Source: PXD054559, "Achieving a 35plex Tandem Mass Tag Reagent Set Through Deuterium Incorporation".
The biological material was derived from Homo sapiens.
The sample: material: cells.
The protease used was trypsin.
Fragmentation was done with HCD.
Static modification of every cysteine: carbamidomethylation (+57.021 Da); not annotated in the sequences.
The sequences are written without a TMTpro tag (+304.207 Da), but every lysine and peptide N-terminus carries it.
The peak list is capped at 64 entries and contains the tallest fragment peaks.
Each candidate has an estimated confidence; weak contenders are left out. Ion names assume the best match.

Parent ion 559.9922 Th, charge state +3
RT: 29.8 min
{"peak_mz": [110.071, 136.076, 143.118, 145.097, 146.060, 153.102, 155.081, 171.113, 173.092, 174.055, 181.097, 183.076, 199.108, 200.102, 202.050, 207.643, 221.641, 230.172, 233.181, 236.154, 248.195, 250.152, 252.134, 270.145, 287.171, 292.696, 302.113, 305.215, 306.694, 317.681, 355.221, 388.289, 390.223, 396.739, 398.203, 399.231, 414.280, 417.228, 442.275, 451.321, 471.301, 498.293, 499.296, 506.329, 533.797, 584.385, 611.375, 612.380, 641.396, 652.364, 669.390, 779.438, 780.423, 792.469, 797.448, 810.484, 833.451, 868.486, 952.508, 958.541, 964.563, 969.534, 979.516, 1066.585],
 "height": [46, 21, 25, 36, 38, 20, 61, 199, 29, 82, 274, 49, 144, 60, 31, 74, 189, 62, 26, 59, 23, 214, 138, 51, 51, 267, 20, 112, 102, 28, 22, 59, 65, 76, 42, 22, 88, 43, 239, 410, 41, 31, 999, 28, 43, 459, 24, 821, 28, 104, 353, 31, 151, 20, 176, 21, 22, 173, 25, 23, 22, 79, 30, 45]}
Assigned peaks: 451.321 = y1 +K, 669.390 = y2 +W[Dioxidation], 797.448 = y3 +Q, 399.231 = y3++, 868.486 = y4 +A, 969.534 = y5 +T, 1066.585 = y6 +P, 533.797 = y6++, 442.275 = b1 +H, 221.641 = b1++, 499.296 = b2 +G, 250.152 = b2++, 612.380 = b3 +I, 306.694 = b3++, 355.221 = b4++ +P, 810.484 = b5 +T, 652.364 = y2-NH3, 779.438 = y3-H2O, 780.423 = y3-NH3, 952.508 = y5-NH3, 792.469 = b5-H2O, 396.739 = b5-H2O++, 414.280 = a1, 471.301 = a2, 584.385 = a3, 143.118 = int GI-CO, 145.097 = int TA-CO, 155.081 = int TA-H2O, 171.113 = int GI, 173.092 = int TA, 181.097 = int PT-H2O, 199.108 = int PT, 200.102 = int AQ, 252.134 = int PTA-H2O, 270.145 = int PTA, 398.203 = int PTAQ, 110.071 = imm(H), 305.215 = whole tag
Sequence: HGIPTAQW[Dioxidation]K (prob. 0.90)
Modified residues: dioxidation on W8
Calculated mass: 1676.9495 Da
Explained intensity: 83%
Species: Homo sapiens
Order not fixed by the main ion series: none